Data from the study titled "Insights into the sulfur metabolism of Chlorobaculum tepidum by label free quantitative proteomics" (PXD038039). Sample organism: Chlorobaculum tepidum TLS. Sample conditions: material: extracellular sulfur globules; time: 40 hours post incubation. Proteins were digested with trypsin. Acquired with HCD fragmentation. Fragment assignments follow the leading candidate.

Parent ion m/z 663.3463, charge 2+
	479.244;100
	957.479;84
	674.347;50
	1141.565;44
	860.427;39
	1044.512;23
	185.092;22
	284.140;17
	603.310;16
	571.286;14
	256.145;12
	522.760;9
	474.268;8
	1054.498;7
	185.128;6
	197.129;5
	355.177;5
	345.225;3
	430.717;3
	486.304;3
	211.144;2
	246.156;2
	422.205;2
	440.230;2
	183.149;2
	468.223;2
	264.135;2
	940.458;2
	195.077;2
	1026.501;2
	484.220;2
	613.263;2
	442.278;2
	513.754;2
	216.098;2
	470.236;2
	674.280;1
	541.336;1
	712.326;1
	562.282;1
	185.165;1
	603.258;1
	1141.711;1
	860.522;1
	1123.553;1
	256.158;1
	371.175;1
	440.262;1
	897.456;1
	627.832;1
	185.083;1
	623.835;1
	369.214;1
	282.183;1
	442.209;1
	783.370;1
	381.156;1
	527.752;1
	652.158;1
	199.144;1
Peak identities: {"y(2)": 246.156, "y(3)": 345.225, "y(4)": 474.268, "y(5)": 603.310, "y(6)": 674.347, "y(7)": 860.427, "y(7)(2+)": 430.717, "y(8)": 957.479, "y(8)(2+)": 479.244, "y(9)": 1044.512, "y(9)(2+)": 522.760, "y(10)": 1141.565, "y(10)(2+)": 571.286, "y(11)(2+)": 627.832, "b(2)": 185.128, "b(3)": 282.183, "b(4)": 369.214, "y(7)-17(2+)": 422.205, "y(8)-17": 940.458, "y(8)-18(2+)": 470.236, "y(9)-18": 1026.501, "y(9)-18(2+)": 513.754, "y(10)-18": 1123.553, "y(10)-18(2+)": 562.282, "int LP-28": 183.149, "int PS": 185.092, "int LP": 211.144, "int PW-28": 256.145, "int PW": 284.140, "int PWA": 355.177, "int SPW": 371.175, "int SPWA": 442.209, "int PSPW": 468.223, "int PWAE": 484.220, "int PWAEE": 613.263, "int PWAEEV": 712.326}
Peptide matches: {"ALPSPWAEEVAR": "99%"}
Chemical formula: C60H92N16O18
Share of listed intensity explained: 92%
Backbone bonds with an ion: 10 of 11
Protein match: Thioredoxin (CT1215, Q8KD40)
Position in protein: 105-116
Organism: Chlorobaculum tepidum
Measured neutral mass: 1324.678 Da